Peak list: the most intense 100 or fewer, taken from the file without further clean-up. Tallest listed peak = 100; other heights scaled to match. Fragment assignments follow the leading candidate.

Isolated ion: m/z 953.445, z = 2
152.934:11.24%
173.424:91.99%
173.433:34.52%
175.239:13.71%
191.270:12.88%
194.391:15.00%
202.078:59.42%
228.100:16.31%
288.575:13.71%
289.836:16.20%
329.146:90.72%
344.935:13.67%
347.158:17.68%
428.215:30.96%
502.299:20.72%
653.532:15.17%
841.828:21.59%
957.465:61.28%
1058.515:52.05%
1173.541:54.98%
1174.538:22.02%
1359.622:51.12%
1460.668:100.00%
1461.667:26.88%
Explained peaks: 502.30 = y6 | 957.47 = y10 | 1058.52 = y11 | 1173.54 = y12 | 1359.62 = y13 | 1460.67 = y14 | 347.16 = b4 | 228.10 = b3-H2O | 329.15 = b4-H2O | 428.22 = b5-H2O | 1174.54 = y12 iso1 | 1461.67 = y14 iso1
Peptide: SSATVTWDTPDNEGGAAVK (strong, 90%)
Molecular formula: C80H124N22O32
Calculated monoisotopic mass: 1904.8752 Da
Intensity explained: 63%
Backbone bonds with an ion: 7 of 18
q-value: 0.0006

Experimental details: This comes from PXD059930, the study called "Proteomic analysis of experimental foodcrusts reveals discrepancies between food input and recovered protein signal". Enzyme used for proteolysis: trypsin. MS instrument: Orbitrap Fusion | fragmentation: HCD.